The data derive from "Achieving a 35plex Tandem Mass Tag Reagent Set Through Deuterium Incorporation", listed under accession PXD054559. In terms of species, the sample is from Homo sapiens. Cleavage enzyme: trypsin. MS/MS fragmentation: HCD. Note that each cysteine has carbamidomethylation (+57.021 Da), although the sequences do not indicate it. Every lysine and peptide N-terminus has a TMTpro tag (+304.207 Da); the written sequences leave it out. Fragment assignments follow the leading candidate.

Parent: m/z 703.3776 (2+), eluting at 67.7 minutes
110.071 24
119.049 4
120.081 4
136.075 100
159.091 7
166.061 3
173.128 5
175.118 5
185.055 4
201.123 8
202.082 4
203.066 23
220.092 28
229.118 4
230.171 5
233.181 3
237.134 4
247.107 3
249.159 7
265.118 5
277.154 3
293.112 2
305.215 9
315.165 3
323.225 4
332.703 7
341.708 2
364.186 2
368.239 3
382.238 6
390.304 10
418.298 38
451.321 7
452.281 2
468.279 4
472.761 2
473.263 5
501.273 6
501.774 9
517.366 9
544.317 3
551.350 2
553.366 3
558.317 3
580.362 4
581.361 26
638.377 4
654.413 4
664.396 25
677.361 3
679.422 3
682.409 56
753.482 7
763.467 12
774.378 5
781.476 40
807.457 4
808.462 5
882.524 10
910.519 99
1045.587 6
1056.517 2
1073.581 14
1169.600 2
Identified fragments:
m/z 136.075: Y immonium
m/z 173.128: TV-CO internal
m/z 201.123: TV internal
m/z 202.082: y2-H2O
m/z 203.066: y2-NH3
m/z 220.092: y2
m/z 229.118: VE internal
m/z 247.107: YT-H2O internal
m/z 249.159: YL-CO internal
m/z 265.118: YT internal
m/z 277.154: YL internal
m/z 293.112: EY internal
m/z 305.215: cleaved tag
m/z 315.165: y3-H2O
m/z 364.186: YTV internal
m/z 390.304: a1
m/z 418.298: b1
m/z 553.366: a2
m/z 581.361: b2
m/z 654.413: a3
m/z 664.396: b3-H2O
m/z 682.409: b3
m/z 753.482: a4
m/z 763.467: b4-H2O
m/z 781.476: b4
m/z 882.524: a5
m/z 910.519: b5
m/z 1045.587: a6
m/z 1073.581: b6
Match: LYTVEYLSN (confidence 0.99)
Formula: C59[13C]7H101N11[15N]2O20 | Calculated mass: 1404.7461 Da | Matched intensity: 77% | Source protein: Bleomycin hydrolase (BLMH, Q13867) | Residues: 283-291 | Taxon: Homo sapiens | Observed mass: 1404.741 Da | Peptide ends: one end was not made by the enzyme